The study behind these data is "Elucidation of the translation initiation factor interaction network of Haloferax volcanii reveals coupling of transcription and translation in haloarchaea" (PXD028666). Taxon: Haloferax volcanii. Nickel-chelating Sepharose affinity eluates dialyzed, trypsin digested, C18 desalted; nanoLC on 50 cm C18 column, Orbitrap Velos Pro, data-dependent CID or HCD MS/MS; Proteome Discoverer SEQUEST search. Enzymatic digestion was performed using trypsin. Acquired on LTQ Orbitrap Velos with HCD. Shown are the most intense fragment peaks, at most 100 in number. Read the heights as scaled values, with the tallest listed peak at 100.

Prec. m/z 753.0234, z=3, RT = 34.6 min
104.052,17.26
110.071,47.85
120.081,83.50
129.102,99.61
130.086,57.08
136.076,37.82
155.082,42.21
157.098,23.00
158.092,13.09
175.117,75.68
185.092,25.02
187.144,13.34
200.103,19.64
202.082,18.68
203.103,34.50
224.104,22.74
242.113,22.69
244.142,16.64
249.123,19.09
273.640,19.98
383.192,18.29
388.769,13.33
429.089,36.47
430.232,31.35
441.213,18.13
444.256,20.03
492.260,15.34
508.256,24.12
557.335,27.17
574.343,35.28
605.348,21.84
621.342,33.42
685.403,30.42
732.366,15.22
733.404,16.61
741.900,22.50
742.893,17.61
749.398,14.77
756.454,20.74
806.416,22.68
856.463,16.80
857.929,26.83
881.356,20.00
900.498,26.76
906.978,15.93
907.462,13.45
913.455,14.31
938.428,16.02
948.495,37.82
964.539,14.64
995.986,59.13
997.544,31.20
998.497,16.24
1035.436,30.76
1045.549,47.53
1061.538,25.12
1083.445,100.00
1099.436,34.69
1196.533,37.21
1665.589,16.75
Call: TTFESMRDDLPGSAQIVM[Oxidation]SR (prob. 0.80); alternatively TTFESM[Oxidation]RDDLPGSAQIVMSR (prob. 0.05)
These differ only in where the modification sits.
Protein match: Dihydrofolate reductase HdrA (hdrA, P15093)
Position in protein: 47-66
Protein's organism: Haloferax volcanii
Neutral mass: 2256.048 Da
Annotation under the best match:
ion	m/z
Imm-M	104.052
Imm-F	120.081
y1-NH3	158.092
y1	175.117
b2-H2O	185.092
b2	203.103
int PGS-H2O	224.104
int PGS	242.113
y2-H2O	244.142
int DLPG	383.192
int PGSAQ	441.213
y4-CH4SO	444.256
y4	508.256
y5	621.342
y6-CH4SO	685.403
y6-NH3	732.366
y6	749.398
y8	907.462
y10-CH4SO	997.544
y10	1061.538
b9	1083.445
b10	1196.533